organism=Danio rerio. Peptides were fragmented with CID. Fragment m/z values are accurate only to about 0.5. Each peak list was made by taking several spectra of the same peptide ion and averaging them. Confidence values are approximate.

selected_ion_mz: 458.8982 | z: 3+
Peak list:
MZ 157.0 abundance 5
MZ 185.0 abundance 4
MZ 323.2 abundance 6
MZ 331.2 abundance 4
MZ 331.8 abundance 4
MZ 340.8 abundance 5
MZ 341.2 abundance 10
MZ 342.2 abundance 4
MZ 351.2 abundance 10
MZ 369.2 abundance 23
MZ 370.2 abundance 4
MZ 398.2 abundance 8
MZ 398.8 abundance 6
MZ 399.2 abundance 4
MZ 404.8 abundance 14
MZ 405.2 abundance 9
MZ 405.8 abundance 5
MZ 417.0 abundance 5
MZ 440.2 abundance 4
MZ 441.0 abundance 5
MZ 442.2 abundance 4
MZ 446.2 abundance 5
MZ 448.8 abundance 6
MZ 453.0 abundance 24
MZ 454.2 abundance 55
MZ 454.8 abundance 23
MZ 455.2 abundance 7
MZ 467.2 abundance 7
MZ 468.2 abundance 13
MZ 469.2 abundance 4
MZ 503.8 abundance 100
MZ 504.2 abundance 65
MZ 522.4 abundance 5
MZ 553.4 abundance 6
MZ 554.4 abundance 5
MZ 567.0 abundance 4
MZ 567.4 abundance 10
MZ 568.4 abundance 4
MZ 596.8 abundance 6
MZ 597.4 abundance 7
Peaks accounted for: y6++ = 404.8; y7++ = 454.2; y8++ = 503.8; y9++ = 553.4; y10++ = 596.8; y10+++ = 398.2; b4 = 369.2; b5 = 468.2; b6 = 567.4; b4-H2O = 351.2; a4 = 341.2; prec-H2O+++ = 453.0; b4 iso1 = 370.2; b5 iso1 = 469.2; b6 iso1 = 568.4
Best candidate: E(-18.01)ASVVVFYGEHR
Match probability: 0.99
Mods: cyclisation to pyroglutamate on E1; Chemical formula: C63H91N17O18; Intensity explained: 58%; Cleavages seen: 5 of 11